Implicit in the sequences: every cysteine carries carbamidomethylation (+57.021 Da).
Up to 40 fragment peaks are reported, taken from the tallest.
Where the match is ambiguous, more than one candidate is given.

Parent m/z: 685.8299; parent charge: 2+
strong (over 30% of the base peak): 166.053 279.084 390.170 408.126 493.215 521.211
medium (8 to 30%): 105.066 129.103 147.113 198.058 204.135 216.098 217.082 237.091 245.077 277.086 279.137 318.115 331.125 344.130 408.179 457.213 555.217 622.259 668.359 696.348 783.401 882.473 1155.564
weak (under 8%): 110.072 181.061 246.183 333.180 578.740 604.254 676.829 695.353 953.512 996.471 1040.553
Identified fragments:
* 147.113 = y1 +K
* 204.135 = y2 +G
* 333.180 = y3 +E
* 783.401 = y7
* 882.473 = y8 +V
* 953.512 = y9 +A
* 1040.553 = y10 +S
* 1155.564 = y11 +D
* 216.098 = b2 +SQ
* 331.125 = b3 +D
* 129.103 = y1-H2O
* 676.829 = p-H2O++
* 110.072 = immonium H
ID: SQDSAVVHVDEGK - secure, 99%
From protein: Pre-rRNA-processing protein TSR1 homolog (SMG6, A0A8V1ANL1)
Species: Gallus gallus
Neutral mass: 1369.645 Da
Peptide ends: one end was not made by the enzyme

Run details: Experimental condition: organism: Gallus gallus; fraction: high-pH fraction 7. Protease used: trypsin. Recorded with HCD fragmentation (instrument: Q Exactive).